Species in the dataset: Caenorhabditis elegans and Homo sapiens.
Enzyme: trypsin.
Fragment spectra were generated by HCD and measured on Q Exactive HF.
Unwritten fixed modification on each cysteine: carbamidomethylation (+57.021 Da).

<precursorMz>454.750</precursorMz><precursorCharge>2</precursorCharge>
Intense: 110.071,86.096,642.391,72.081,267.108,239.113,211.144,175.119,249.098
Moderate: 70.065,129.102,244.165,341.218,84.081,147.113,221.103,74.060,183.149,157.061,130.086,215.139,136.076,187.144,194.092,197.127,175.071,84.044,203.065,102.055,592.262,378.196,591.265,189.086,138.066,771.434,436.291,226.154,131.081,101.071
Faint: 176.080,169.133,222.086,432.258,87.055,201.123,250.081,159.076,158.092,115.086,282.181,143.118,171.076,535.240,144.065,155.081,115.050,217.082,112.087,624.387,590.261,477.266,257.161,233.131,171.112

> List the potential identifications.
HEPIASVR
Posterior probability: 0.99
Not ruled out: -

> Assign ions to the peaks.
175.12,y1
432.26,y4
642.39,y6
771.43,y7
267.11,b2
158.09,y1-NH3
257.16,y2-NH3
624.39,y6-H2O
249.10,b2-H2O
239.11,a2
131.08,internal AS-CO
159.08,internal AS
183.15,internal PI-CO
211.14,internal PI
282.18,internal PIA
70.07,imm P
72.08,imm V
84.04,imm E-H2O
86.10,imm L/I
102.06,imm E
110.07,imm H
112.09,imm R-NH3